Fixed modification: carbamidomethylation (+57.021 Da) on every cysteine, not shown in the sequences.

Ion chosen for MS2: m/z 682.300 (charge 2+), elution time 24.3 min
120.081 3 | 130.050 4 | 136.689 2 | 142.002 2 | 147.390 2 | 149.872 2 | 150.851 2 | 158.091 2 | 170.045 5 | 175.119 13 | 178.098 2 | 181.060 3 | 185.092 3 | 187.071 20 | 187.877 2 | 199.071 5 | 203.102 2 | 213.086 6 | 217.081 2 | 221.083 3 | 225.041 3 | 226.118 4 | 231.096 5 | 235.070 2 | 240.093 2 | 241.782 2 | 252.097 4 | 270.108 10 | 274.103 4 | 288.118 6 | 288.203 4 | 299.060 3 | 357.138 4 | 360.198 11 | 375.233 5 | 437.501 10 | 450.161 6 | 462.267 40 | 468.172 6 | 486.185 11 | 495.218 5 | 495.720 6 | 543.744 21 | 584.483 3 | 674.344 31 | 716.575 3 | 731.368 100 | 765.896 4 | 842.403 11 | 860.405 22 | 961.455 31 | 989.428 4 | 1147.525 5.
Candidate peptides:
* ESGETEGPDSSLR (confidence 99%)
Mods: none | Molecular formula: C53H86N16O26 | Bonds covered: 10 of 12 | Precursor neutral mass: 1362.585 Da
Annotated peaks: y1 at 175.119, y2 at 288.203, y3 at 375.233, y4 at 462.267, y6 at 674.344, y7 at 731.368, y8 at 860.405, y9 at 961.455, y11 at 1147.525, b2 at 217.081, b3 at 274.103, y1-NH3 at 158.091, y8-H2O at 842.403, b2-H2O at 199.071, b5-H2O at 486.185, internal PD-CO at 185.092, internal GE at 187.071, internal ET-CO at 203.102, internal PD at 213.086, internal ET at 231.096, internal GPD at 270.108, internal GET at 288.118, internal GPDS at 357.138

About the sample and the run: The analysed material came from Homo sapiens. Fragmentation was done with HCD.